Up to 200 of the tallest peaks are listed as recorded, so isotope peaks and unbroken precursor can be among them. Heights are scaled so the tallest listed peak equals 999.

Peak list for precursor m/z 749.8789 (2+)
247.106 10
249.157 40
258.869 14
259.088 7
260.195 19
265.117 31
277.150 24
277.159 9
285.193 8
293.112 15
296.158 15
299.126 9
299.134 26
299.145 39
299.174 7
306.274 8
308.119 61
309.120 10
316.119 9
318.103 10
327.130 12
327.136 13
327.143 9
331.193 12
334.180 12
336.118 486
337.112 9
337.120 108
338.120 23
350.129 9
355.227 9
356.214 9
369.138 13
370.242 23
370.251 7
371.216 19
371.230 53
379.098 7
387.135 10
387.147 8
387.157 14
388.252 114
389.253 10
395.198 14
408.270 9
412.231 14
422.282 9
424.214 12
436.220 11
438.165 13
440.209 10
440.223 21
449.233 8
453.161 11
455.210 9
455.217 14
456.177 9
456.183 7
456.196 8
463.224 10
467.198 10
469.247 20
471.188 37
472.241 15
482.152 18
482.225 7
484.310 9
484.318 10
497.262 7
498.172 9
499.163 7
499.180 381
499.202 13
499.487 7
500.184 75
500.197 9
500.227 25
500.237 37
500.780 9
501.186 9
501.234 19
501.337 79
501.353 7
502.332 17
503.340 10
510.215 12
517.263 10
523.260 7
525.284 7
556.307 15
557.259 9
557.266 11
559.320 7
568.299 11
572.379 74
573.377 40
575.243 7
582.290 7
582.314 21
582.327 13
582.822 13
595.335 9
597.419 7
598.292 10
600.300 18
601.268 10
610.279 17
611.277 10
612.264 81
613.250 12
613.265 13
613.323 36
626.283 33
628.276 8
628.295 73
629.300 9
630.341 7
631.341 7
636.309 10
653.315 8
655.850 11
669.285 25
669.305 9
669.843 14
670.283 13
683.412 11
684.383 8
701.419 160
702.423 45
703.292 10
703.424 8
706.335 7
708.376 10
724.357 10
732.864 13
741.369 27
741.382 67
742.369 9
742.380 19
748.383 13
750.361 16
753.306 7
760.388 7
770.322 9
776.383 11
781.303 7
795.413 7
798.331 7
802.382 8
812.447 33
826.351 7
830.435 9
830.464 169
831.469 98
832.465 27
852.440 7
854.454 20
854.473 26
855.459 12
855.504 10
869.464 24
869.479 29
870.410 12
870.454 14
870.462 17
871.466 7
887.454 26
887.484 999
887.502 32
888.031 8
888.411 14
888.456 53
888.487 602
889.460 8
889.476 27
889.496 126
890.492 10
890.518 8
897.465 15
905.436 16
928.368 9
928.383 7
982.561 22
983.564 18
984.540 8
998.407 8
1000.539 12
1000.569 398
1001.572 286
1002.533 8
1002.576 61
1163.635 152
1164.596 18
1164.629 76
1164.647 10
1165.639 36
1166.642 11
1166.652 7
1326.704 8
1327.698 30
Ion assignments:
* 260.195 = y2 +LK
* 388.252 = y3 +Q
* 501.337 = y4 +L
* 572.379 = y5 +A
* 701.419 = y6 +E
* 830.464 = y7 +E
* 887.484 = y8 +G
* 1000.569 = y9 +I
* 500.780 = y9^2
* 1163.635 = y10 +Y
* 582.314 = y10^2
* 1326.704 = y11 +Y
* 336.118 = b2 +(carb)-EY
* 499.180 = b3 +Y
* 612.264 = b4 +I
* 669.285 = b5 +G
* 798.331 = b6 +E
* 998.407 = b8 +EA
* 370.242 = y3-H2O
* 371.230 = y3-NH3
* 484.318 = y4-NH3
* 683.412 = y6-H2O
* 684.383 = y6-NH3
* 812.447 = y7-H2O
* 869.479 = y8-H2O
* 870.454 = y8-NH3
* 982.561 = y9-H2O
* 318.103 = b2-H2O
* 308.119 = a2
* 471.188 = a3
* 741.369 = parent-NH3^2
* 387.147 = internal-GEEA
* 309.120 = a2+i
* 337.120 = b2+i
* 389.253 = y3+i
* 500.184 = b3+i
* 573.377 = y5+i
* 613.265 = b4+i
* 670.283 = b5+i
* 702.423 = y6+i
* 703.424 = y6+2i
* 831.469 = y7+i
* 832.465 = y7+2i
* 983.564 = y9-H2O+i
* 1001.572 = y9+i
* 1002.576 = y9+2i
* 1164.629 = y10+i
* 1164.647 = y10+i
* 1165.639 = y10+2i
* 1166.642 = y10+3i
* 1166.652 = y10+3i
Call: (carb)-EYYIGEEALQLK
Confidence: high, 90%
Also possible: nothing close
Mods: carbamylation on the N-terminus
Molecular formula: C68H103N15O23
Theoretical neutral mass: 1497.7351 Da
Precursor mass error: +5.4 ppm
Intensity explained: 62%
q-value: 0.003
Organism: Candidatus Lokiarchaeum

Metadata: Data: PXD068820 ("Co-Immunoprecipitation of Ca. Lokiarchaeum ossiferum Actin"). The analysed material came from Candidatus Lokiarchaeum ossiferum. The sample: material: formaldehyde-crosslinked cell lysate; treatment: anti-Lokiactin antibody pull-down; extract: immunoprecipitation, on-bead digest. Proteolysis: trypsin. The instrument in this experiment was timsTOF HT.